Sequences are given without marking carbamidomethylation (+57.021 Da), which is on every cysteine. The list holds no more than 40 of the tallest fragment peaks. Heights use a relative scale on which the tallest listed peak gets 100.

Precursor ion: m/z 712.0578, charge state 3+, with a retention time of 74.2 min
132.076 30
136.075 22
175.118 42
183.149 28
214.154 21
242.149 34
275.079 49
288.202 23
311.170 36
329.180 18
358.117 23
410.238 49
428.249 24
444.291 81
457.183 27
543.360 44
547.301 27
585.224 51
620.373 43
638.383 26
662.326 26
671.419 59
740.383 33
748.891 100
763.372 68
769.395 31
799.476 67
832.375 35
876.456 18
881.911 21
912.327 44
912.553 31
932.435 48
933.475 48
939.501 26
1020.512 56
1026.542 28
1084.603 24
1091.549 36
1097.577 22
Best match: QLSVPIPGGSNGDIQQVGVIR (high)
Mods: none | Molecular formula: C92H156N28O30 | Bond coverage: 12 of 20 | Protein's organism: Homo sapiens
Fragment assignments:
ion	m/z
y1	175.118
y2	288.202
y4	444.291
y5	543.360
y6	671.419
y7	799.476
y8	912.553
y10	1084.603
y15^2	748.891
b2	242.149
b3	329.180
b4	428.249
b6	638.383
y15-NH3^2	740.383
b3-H2O	311.170
b4-H2O	410.238
b6-H2O	620.373
a2	214.154

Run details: The sample originates from Homo sapiens. Sample conditions: extract: whole proteome; method: triplex SILAC (light/medium/heavy), basic reversed-phase fractionation, Q Exactive; silac mix: light lenalidomide 1 uM, medium lenalidomide 10 uM, heavy DMSO; fraction: 13. The digesting enzyme was trypsin. Ions fragmented via HCD.